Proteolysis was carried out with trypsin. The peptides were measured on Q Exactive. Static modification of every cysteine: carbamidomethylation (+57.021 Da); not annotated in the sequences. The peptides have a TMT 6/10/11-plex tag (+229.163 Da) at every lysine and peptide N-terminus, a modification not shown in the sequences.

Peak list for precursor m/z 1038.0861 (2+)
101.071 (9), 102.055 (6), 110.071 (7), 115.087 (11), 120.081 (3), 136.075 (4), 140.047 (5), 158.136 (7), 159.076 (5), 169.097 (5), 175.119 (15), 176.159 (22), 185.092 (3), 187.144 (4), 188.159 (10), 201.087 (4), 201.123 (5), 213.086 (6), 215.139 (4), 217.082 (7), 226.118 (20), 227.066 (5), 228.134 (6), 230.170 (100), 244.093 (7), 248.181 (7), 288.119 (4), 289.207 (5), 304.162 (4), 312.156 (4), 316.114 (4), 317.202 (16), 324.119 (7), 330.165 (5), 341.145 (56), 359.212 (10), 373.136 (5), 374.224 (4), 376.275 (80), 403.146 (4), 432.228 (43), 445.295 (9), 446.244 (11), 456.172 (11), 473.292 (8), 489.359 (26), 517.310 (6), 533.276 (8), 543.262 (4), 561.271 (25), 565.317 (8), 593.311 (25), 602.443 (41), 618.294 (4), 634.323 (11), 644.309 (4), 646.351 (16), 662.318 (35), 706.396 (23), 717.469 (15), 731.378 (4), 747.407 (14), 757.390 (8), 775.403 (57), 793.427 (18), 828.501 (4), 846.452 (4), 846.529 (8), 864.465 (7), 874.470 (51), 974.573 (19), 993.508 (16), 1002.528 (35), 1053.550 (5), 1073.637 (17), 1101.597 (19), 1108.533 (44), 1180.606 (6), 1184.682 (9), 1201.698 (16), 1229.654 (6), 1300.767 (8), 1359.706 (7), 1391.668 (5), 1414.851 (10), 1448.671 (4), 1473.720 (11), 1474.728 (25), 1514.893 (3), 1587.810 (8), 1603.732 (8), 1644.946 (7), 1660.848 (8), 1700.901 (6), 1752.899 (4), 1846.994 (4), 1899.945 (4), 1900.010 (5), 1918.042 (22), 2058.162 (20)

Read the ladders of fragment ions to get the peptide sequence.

Precursor record: m/z 1038.0861 | charge 2+ | neutral mass 2074.158 Da.

y series | from C-terminus | start H2O + H+ (19.018):
y1 376.275: +357.257 = K(+229.16)
y2 489.359: +113.084 = L/I
y3 602.443: +113.084 = L/I
y4 717.469: +115.026 = D
y6 974.573: +257.104 = a gap (could be A + W, or E + Q, in either order)
y7 1073.637: +99.064 = V
y8 1201.698: +128.061 = Q
y9 1300.767: +99.069 = V
y11 1514.893: +214.126 = a gap (could be L/I + T, in either order)
Intact peptide (MH+) less the final y ion: 560.27 = an unread stretch

For the b series, read from the N-terminus and start from a proton (1.007):
b1 317.202: +316.195 = S with the terminal +229.16
b2 432.228: +115.026 = D
b3 561.271: +129.043 = E
b4 662.318: +101.047 = T
b5 775.403: +113.085 = L/I
b6 874.470: +99.067 = V
b7 1002.528: +128.058 = Q
b8 1101.597: +99.069 = V
b9 1229.654: +128.057 = Q
b11 1473.720: +244.066 = a gap (could be D + E, in either order)
From the final b ion to the whole peptide (MH+ minus water): 583.43 = an unread stretch

Joining the ladders at b 1229.654 and y 717.469: 129.05 = E

The spectrum is assigned to SDETLVQVQEDLLK, calculated mass 2074.156 Da. The ladders do not distinguish L from I.

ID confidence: near certain
Ions assigned: 101.071 -> Q immonium, 102.055 -> E immonium, 187.144 -> internal-TL-CO, 215.139 -> internal-TL, 228.134 -> internal-VQ, 230.170 -> whole tag, 289.207 -> a1, 317.202 -> b1, 373.136 -> internal-QED, 376.275 -> y1, 432.228 -> b2, 489.359 -> y2, 533.276 -> a3, 543.262 -> b3-H2O, 561.271 -> b3, 602.443 -> y3, 634.323 -> a4, 644.309 -> b4-H2O, 662.318 -> b4, 717.469 -> y4, 747.407 -> a5, 757.390 -> b5-H2O, 775.403 -> b5, 828.501 -> y5-H2O, 874.470 -> b6, 974.573 -> y6, 1002.528 -> b7, 1073.637 -> y7, 1101.597 -> b8, 1201.698 -> y8, 1229.654 -> b9, 1300.767 -> y9, 1473.720 -> b11, 1514.893 -> y11